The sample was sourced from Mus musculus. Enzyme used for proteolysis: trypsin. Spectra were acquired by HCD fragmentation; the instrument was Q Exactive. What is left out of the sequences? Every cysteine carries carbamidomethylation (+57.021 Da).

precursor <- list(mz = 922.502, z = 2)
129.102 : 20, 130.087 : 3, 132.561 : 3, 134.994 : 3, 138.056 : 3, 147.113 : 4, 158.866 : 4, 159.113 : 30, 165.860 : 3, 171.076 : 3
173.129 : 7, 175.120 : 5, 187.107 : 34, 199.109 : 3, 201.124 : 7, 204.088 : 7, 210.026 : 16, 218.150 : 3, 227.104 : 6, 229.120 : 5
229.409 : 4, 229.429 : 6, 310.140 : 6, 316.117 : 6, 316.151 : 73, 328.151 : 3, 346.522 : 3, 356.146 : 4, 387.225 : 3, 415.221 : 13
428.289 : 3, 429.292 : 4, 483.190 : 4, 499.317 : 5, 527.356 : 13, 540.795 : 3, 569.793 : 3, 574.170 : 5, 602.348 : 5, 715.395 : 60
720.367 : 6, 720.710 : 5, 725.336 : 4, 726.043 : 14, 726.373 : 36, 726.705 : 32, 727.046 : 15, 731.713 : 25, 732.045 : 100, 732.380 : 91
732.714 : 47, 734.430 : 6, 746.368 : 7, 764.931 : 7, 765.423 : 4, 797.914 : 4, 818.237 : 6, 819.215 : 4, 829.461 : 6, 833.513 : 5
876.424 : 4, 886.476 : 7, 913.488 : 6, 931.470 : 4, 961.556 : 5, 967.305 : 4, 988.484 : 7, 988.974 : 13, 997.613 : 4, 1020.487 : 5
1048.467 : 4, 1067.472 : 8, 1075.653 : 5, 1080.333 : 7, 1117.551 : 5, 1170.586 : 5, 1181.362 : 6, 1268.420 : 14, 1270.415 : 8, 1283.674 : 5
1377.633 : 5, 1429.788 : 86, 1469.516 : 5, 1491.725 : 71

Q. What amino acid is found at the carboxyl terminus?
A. K = lysine.

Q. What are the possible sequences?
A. SVEVPEELQVHSHLLK, confident

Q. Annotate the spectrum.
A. y12 = 1429.79, b3 = 316.15, y12++ = 715.40, b2 = 187.11, a2 = 159.11, y1-H2O = 129.10, b4 = 415.22, y13++ = 764.93, precursor-H2O++ = 913.49, y6 = 734.43, y14++ = 829.46, y8 = 961.56, y10++ = 602.35, y7 = 833.51, y1 = 147.11, PEE internal = 356.15, y1-NH3 = 130.09, a4 = 387.23

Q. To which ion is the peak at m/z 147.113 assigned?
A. Ion y1 is the peak at m/z 147.113: the last residue (K), charge 1+.

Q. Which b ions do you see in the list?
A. b2, b3 and b4.

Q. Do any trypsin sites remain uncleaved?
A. There are none.

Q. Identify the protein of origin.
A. 2-oxoadipate dehydrogenase complex component E1 (Dhtkd1, A2ATU0), residues 539 to 554.